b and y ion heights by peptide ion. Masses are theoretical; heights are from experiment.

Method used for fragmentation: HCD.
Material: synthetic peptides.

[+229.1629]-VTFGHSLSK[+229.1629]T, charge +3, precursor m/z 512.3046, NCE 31
329.239 ... 5 [b1]
386.221 ... 32 [b5++]
429.737 ... 41 [b6++]
430.286 ... 4 [b2]
451.269 ... 5 [y6++]
529.795 ... 7 [b8++]
564.355 ... 68 [y3]
577.355 ... 10 [b3]
634.376 ... 100 [b4]
677.440 ... 43 [y4]
708.424 ... 3 [b9++]
764.472 ... 68 [y5]
771.435 ... 8 [b5]
858.467 ... 2 [b6]

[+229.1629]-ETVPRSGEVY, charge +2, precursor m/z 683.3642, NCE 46
182.081 ... 15 [y1]
281.150 ... 5 [y2]
359.213 ... 42 [b1]
406.745 ... 5 [b5++]
460.260 ... 98 [b2]
467.214 ... 2 [y4]
478.772 ... 1 [b7++]
543.293 ... 6 [b8++]
559.329 ... 100 [b3]
656.382 ... 5 [b4]
710.347 ... 6 [y6]
807.400 ... 16 [y7]
906.468 ... 5 [y8]
1007.516 ... 10 [y9]

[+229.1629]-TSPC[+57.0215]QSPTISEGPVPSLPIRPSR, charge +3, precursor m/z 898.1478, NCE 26
175.119 ... 13 [y1]
258.156 ... 2 [y4++]
331.218 ... 22 [b1]
359.204 ... 22 [y3]
363.224 ... 10 [y6++]
418.250 ... 27 [b2]
419.767 ... 5 [y7++]
511.809 ... 30 [y9++]
515.303 ... 2 [b3]
609.870 ... 12 [y11++]
638.380 ... 100 [y12++]
675.333 ... 5 [b4]
702.902 ... 2 [y13++]
725.442 ... 5 [y6]
746.418 ... 6 [y14++]
802.960 ... 1 [y15++]
803.392 ... 13 [b5]
890.424 ... 28 [b6]
902.010 ... 10 [y17++]
1009.555 ... 3 [y19++]
1022.611 ... 15 [y9]
1088.524 ... 7 [b8]
1138.097 ... 22 [y21++]
1167.620 ... 9 [b20++]
1181.613 ... 12 [y22++]
1201.608 ... 10 [b9]
1218.732 ... 2 [y11]
1259.662 ... 6 [b22++]
1275.753 ... 4 [y12]
1288.641 ... 3 [b10]
1417.683 ... 19 [b11]
1474.704 ... 7 [b12]
1491.828 ... 2 [y14]
1670.826 ... 3 [b14]

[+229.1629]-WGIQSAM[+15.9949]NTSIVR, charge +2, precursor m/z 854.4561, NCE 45
175.119 ... 100 [y1]
274.187 ... 17 [y2]
387.271 ... 17 [y3]
416.250 ... 50 [b1]
473.271 ... 93 [b2]
474.303 ... 43 [y4]
575.351 ... 11 [y5]
586.355 ... 70 [b3]
689.394 ... 20 [y6]
714.414 ... 51 [b4]
801.446 ... 36 [b5]
872.483 ... 27 [b6]

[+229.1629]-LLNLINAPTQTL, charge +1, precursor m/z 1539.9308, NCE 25
343.254 ... 2 [b1]
456.338 ... 4 [b2]
559.309 ... 11 [y5]
570.381 ... 7 [b3]
630.346 ... 4 [y6]
683.465 ... 19 [b4]
744.389 ... 2 [y7]
796.549 ... 43 [b5]
857.473 ... 1 [y8]
910.592 ... 36 [b6]
970.557 ... 1 [y9]
981.629 ... 100 [b7]
1078.682 ... 1 [b8]
1084.600 ... 1 [y10]
1179.730 ... 4 [b9]
1197.684 ... 1 [y11]
1307.788 ... 11 [b10]
1408.836 ... 10 [b11]

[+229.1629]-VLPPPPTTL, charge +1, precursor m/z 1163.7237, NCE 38
233.150 ... 6 [y2]
329.239 ... 76 [b1]
334.197 ... 2 [y3]
431.250 ... 19 [y4]
442.323 ... 69 [b2]
528.303 ... 100 [y5]
539.375 ... 18 [b3]
625.356 ... 54 [y6]
636.428 ... 1 [b4]
722.408 ... 32 [y7]